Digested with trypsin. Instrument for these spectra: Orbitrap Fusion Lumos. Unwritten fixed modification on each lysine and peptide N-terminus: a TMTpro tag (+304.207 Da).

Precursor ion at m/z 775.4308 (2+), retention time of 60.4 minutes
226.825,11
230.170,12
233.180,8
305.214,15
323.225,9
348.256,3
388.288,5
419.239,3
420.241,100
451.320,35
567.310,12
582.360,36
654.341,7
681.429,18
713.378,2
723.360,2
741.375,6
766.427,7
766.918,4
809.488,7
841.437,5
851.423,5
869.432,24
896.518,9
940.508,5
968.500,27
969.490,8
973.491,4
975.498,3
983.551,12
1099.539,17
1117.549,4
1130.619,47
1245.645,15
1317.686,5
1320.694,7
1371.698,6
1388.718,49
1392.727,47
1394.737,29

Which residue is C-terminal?
K, lysine.

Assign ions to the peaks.
y1: 451.320
y2: 582.360
y3: 681.429
y4: 809.488
y5: 896.518
y6: 983.551
y7: 1130.619
b1: 420.241
b2: 567.310
b3: 654.341
b4: 741.375
b5: 869.432
b6: 968.500
b7: 1099.539
b4-H2O: 723.360
b5-H2O: 851.423
a4: 713.378
a5: 841.437
a6: 940.508
parent-H2O(2+): 766.427
parent-NH3(2+): 766.918
tag ion: 305.214

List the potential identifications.
N(+0.98)FSSQVMK
Probability: 99%

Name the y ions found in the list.
y1, y2, y3, y4, y5, y6 and y7.

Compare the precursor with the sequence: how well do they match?
The theoretical value, m/z 775.4306, yields a relative error of +0.2 ppm.

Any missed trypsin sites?
It has none.